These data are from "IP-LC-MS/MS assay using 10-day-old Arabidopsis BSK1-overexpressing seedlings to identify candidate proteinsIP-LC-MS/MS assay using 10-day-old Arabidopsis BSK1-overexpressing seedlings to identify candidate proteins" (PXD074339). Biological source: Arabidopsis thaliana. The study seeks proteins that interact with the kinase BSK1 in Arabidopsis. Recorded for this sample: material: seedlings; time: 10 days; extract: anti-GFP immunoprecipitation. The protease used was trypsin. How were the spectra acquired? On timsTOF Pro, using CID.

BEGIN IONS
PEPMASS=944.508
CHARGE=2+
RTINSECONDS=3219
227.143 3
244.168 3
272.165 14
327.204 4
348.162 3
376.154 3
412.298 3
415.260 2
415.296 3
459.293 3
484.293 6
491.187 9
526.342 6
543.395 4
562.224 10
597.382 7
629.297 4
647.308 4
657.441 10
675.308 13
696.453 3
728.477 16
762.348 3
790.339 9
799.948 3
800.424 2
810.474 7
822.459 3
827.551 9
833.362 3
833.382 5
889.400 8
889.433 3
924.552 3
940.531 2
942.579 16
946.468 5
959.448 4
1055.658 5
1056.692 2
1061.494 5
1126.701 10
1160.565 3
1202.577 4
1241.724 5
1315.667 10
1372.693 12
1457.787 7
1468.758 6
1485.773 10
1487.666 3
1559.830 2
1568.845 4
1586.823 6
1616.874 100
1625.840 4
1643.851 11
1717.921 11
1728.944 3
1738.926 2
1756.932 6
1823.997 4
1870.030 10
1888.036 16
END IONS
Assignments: 415.30 = y4, 543.40 = y5, 657.44 = y6, 728.48 = y7, 827.55 = y8, 942.58 = y9, 1055.66 = y10, 1126.70 = y11, 1241.72 = y12, 1616.87 = y15, 1717.92 = y16, 272.17 = b2, 647.31 = b5, 762.35 = b6, 833.38 = b7, 946.47 = b8, 1061.49 = b9, 1160.57 = b10, 1586.82 = b14, 1643.85 = b15, 1756.93 = b16, 924.55 = y9-H2O, 799.95 = y15-H2O++, 800.42 = y15-NH3++, 629.30 = b5-H2O, 1625.84 = b15-H2O, 1738.93 = b16-H2O, 244.17 = a2, 1728.94 = a16, 1888.04 = precursor, 376.15 = int. PDY, 412.30 = int. KIGI, 491.19 = int. PDYD, 562.22 = int. PDYDA, 675.31 = int. PDYDAL
Best candidate: [Carbamidomethyl]-LTPDYDALDVANKIGII, 0.75; another sequence or form, 0.25